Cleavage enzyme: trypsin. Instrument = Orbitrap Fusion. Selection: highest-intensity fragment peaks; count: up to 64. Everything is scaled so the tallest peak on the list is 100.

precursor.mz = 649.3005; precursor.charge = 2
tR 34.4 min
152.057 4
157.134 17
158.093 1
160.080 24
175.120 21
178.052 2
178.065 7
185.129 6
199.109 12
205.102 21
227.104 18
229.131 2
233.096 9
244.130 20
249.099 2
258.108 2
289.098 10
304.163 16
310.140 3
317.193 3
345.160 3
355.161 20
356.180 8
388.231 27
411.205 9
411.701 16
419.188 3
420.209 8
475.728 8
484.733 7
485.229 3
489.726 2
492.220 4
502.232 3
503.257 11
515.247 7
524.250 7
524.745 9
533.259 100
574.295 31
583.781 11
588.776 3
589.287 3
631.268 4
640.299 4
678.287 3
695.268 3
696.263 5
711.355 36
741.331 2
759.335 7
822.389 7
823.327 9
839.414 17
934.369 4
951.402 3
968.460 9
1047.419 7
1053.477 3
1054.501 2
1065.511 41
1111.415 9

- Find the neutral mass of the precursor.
  The neutral mass is 1296.586 Da, from (m/z − 1.00728) × 2.

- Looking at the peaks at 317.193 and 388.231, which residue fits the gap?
  The distance between the peaks is 71.038, which fits the residue mass of alanine (A), 71.037.

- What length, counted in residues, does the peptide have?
  12 residues in total.

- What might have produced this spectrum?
    MTPEQHADAAAR (99%)

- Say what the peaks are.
  175.120	y1
317.193	y3
388.231	y4
503.257	y5
574.295	y6
711.355	y7
356.180	y7 2+
839.414	y8
420.209	y8 2+
968.460	y9
484.733	y9 2+
1065.511	y10
533.259	y10 2+
583.781	y11 2+
233.096	b2
158.093	y1-NH3
229.131	y2-NH3
822.389	y8-NH3
411.205	y8-H2O 2+
411.701	y8-NH3 2+
475.728	y9-H2O 2+
524.250	y10-H2O 2+
524.745	y10-NH3 2+
205.102	a2
640.299	parent-H2O 2+
199.109	int(TP)
227.104	int(PE)
258.108	int(EQ)
355.161	int(PEQ)
492.220	int(PEQH)
678.287	int(PEQHAD)
Likely interfering peptide: ALC(cam)QQEM(ox)DER (2+), giving b2 185.129, y2 304.163, b3 345.160, y3 419.188, y5 695.268, y6 823.327, y8 1111.415